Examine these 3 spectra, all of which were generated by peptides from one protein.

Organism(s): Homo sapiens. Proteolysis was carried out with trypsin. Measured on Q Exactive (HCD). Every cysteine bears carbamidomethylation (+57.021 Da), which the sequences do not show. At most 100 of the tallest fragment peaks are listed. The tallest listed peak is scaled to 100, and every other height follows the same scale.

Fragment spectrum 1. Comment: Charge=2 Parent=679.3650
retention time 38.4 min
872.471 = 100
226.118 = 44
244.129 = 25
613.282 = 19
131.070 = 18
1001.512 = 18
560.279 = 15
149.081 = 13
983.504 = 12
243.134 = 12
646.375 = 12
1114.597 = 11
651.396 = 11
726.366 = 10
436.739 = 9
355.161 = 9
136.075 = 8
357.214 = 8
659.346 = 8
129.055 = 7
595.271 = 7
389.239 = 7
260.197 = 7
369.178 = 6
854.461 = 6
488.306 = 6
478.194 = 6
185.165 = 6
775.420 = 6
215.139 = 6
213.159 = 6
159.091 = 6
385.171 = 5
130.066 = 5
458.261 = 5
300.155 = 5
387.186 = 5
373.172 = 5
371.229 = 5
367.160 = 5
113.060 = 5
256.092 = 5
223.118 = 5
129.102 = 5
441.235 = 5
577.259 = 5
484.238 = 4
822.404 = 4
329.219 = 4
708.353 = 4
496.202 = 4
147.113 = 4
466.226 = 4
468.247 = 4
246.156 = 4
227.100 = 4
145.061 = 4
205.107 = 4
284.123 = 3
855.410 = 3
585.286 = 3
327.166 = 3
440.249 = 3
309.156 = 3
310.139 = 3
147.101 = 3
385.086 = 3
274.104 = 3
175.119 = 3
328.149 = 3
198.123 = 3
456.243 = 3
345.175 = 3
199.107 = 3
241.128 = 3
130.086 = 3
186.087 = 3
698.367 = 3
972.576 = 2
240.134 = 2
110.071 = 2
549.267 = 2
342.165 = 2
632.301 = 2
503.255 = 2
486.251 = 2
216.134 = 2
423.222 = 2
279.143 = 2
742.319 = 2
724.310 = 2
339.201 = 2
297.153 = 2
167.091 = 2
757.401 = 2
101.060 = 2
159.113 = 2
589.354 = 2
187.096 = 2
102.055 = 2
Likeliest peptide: GSVLEPEGTVEIK (99%)
Fragment assignments: 147.113 -> y1, 260.197 -> y2, 389.239 -> y3, 488.306 -> y4, 589.354 -> y5, 646.375 -> y6, 775.420 -> y7, 872.471 -> y8, 436.739 -> y8 2+, 1001.512 -> y9, 1114.597 -> y10, 145.061 -> b2, 244.129 -> b3, 357.214 -> b4, 486.251 -> b5, 129.102 -> y1-H2O, 130.086 -> y1-NH3, 371.229 -> y3-H2O, 757.401 -> y7-H2O, 854.461 -> y8-H2O, 983.504 -> y9-H2O, 226.118 -> b3-H2O, 339.201 -> b4-H2O, 468.247 -> b5-H2O, 216.134 -> a3, 329.219 -> a4, 458.261 -> a5, 185.165 -> int(VL-CO), 199.107 -> int(EP-CO), 213.159 -> int(VL), 215.139 -> int(LE-CO), 227.100 -> int(EP), 243.134 -> int(LE), 284.123 -> int(PEG), 385.171 -> int(PEGT), 387.186 -> int(EGTV), 484.238 -> int(PEGTV), 613.282 -> int(PEGTVE), 102.055 -> E immonium

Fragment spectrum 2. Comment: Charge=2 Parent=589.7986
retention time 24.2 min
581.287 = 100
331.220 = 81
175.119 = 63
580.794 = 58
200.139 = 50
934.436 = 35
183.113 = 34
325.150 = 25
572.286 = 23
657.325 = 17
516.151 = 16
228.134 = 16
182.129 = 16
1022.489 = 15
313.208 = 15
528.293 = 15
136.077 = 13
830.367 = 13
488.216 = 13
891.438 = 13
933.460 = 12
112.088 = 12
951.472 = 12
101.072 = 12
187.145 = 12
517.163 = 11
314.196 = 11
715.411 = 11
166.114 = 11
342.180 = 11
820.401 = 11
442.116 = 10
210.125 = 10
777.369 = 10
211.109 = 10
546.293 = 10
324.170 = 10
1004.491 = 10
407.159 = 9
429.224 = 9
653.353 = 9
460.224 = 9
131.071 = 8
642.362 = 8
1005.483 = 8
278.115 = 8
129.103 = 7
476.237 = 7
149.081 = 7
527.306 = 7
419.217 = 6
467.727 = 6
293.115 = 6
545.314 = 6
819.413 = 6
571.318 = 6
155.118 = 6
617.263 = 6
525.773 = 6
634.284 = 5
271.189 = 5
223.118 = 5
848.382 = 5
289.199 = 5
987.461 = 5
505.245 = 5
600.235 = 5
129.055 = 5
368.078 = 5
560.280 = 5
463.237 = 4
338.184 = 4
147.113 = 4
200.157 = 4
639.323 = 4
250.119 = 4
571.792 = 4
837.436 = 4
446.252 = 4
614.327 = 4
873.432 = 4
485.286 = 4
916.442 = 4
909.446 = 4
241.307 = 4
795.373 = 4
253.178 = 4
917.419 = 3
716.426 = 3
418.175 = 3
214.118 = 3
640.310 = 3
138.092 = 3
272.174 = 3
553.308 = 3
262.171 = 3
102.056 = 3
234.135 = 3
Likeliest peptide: QVNYEVDRR (99%)
Fragment assignments: 175.119 -> y1, 331.220 -> y2, 446.252 -> y3, 545.314 -> y4, 837.436 -> y6, 419.217 -> y6 2+, 951.472 -> y7, 476.237 -> y7 2+, 525.773 -> y8 2+, 228.134 -> b2, 342.180 -> b3, 505.245 -> b4, 634.284 -> b5, 848.382 -> b7, 1004.491 -> b8, 313.208 -> y2-H2O, 314.196 -> y2-NH3, 429.224 -> y3-NH3, 527.306 -> y4-H2O, 528.293 -> y4-NH3, 657.325 -> y5-NH3, 819.413 -> y6-H2O, 820.401 -> y6-NH3, 933.460 -> y7-H2O, 934.436 -> y7-NH3, 467.727 -> y7-NH3 2+, 210.125 -> b2-H2O, 211.109 -> b2-NH3, 324.170 -> b3-H2O, 325.150 -> b3-NH3, 488.216 -> b4-NH3, 617.263 -> b5-NH3, 830.367 -> b7-H2O, 987.461 -> b8-NH3, 101.072 -> a1, 200.139 -> a2, 580.794 -> precursor-H2O 2+, 581.287 -> precursor-NH3 2+, 214.118 -> int(VN), 250.119 -> int(NY-CO), 278.115 -> int(NY), 293.115 -> int(YE), 407.159 -> int(NYE), 102.056 -> E immonium, 112.088 -> R-NH3 immonium, 136.077 -> Y immonium

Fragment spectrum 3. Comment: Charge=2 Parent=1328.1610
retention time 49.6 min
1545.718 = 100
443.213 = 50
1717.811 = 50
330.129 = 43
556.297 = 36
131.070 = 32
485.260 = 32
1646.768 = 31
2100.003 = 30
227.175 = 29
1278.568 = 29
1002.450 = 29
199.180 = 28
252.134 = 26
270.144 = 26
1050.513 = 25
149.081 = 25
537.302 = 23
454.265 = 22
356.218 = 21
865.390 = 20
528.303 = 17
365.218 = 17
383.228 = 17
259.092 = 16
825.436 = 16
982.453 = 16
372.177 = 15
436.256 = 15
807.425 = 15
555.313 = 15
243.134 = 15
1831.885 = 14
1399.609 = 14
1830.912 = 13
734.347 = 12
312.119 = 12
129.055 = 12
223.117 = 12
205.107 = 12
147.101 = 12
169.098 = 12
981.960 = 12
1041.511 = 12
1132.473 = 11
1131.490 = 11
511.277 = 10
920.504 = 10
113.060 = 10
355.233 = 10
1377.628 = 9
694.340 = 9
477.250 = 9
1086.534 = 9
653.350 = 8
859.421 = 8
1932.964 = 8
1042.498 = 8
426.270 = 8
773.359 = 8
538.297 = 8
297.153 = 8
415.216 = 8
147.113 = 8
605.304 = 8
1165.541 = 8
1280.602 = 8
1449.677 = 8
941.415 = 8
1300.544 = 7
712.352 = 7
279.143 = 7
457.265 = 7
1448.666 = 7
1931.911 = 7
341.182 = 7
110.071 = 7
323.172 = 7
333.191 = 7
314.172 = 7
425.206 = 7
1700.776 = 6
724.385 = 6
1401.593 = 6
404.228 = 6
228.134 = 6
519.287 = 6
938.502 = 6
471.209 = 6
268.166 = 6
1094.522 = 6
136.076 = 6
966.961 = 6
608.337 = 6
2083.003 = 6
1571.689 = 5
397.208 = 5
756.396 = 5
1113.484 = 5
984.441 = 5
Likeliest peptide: IIEEAPATIATPAVFEHMEQCAVK (99%)
Fragment assignments: 147.113 -> y1, 477.250 -> y4, 605.304 -> y5, 734.347 -> y6, 865.390 -> y7, 1002.450 -> y8, 1131.490 -> y9, 1278.568 -> y10, 1377.628 -> y11, 1448.666 -> y12, 1545.718 -> y13, 773.359 -> y13 2+, 1646.768 -> y14, 1717.811 -> y15, 2100.003 -> y19, 1050.513 -> y19 2+, 227.175 -> b2, 356.218 -> b3, 485.260 -> b4, 556.297 -> b5, 653.350 -> b6, 724.385 -> b7, 825.436 -> b8, 984.441 -> y8-H2O, 1113.484 -> y9-H2O, 1700.776 -> y15-NH3, 2083.003 -> y19-NH3, 1041.511 -> y19-H2O 2+, 807.425 -> b8-H2O, 920.504 -> b9-H2O, 199.180 -> a2, 457.265 -> a4, 528.303 -> a5, 169.098 -> int(AP), 243.134 -> int(IE), 252.134 -> int(PAT-H2O), 259.092 -> int(EE), 268.166 -> int(PAV), 270.144 -> int(PAT), 312.119 -> int(EEA-H2O), 330.129 -> int(EEA), 341.182 -> int(APAT), 372.177 -> int(IEE), 383.228 -> int(PATI), 443.213 -> int(IEEA), 454.265 -> int(PATIA), 555.313 -> int(PATIAT), 110.071 -> H immonium, 1449.677 -> y12 M+1

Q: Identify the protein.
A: Acetyl-CoA carboxylase 1 (ACACA, Q13085).